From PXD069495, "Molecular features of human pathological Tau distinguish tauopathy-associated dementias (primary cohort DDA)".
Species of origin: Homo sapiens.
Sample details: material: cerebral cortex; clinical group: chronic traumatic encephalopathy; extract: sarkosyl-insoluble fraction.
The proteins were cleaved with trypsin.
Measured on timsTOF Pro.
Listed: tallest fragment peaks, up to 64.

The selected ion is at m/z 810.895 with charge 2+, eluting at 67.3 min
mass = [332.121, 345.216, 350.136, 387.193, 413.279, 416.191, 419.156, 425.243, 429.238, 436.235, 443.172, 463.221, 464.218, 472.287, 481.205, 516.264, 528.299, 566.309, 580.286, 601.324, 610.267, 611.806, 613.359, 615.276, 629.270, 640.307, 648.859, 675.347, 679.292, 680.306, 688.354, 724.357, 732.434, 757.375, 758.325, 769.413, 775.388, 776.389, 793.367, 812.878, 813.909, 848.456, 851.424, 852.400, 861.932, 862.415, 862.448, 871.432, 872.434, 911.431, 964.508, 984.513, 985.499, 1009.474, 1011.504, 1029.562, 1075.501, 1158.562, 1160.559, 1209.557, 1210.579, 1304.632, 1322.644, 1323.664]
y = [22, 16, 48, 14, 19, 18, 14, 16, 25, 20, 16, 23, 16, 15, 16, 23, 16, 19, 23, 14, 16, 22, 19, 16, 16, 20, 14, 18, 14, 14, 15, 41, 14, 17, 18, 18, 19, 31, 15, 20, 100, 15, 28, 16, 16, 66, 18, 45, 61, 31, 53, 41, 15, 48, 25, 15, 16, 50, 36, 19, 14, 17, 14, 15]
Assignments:
- 724.36: y6+
- 871.43: y7+
- 984.51: y8+
- 1158.56: y9+
- 350.14: b3+
- 463.22: b4+
- 332.12: b3-H2O+
Sequence: YADIC(+71.04)LFNTAQYK
Estimated confidence: 0.90
Mods: propionamide on C5; Theoretical neutral mass: 1619.7654 Da; Backbone bonds with an ion: 5 of 12; Protein match: Beta-arrestin-1 (ARRB1, P49407); Precursor neutral mass: 1619.775 Da; Specificity: one end was not made by the enzyme; Order not fixed by the main ion series: Y1-D3, N8-K13